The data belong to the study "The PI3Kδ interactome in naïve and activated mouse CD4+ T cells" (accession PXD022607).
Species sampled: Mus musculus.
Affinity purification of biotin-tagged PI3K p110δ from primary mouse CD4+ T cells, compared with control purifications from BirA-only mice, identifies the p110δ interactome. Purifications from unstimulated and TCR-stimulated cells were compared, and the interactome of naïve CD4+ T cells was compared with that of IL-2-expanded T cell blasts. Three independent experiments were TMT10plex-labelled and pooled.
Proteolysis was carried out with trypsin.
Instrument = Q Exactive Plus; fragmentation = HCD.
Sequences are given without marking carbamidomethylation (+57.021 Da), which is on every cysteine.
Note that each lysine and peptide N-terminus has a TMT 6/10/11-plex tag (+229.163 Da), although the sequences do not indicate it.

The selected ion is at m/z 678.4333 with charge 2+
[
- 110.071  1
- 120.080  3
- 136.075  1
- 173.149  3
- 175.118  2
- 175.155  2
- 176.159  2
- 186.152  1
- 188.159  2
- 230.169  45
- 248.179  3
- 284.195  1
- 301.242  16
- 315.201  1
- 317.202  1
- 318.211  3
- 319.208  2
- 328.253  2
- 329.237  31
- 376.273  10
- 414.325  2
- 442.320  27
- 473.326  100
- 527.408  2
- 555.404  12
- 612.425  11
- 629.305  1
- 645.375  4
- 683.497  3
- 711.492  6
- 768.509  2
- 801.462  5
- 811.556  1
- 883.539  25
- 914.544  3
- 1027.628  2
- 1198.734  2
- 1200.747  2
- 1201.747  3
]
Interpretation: VLLGVGDPK
P(correct): 99%
Calculated mass: 1354.8590 Da
Source protein: Nucleolar protein 56 (Nop56, Q9D6Z1)
Observed mass: 1354.852 Da
Order not fixed by the main ion series: none
Labelled peaks: tag ion (230.169), internal LLG (284.195), a1 (301.242), b1 (329.237), y1 (376.273), a2 (414.325), b2 (442.320), y2 (473.326), a3 (527.408), b3 (555.404), b4 (612.425), y4 (645.375), a5 (683.497), b5 (711.492), b6 (768.509), y6 (801.462), b7 (883.539), y7 (914.544), y8 (1027.628)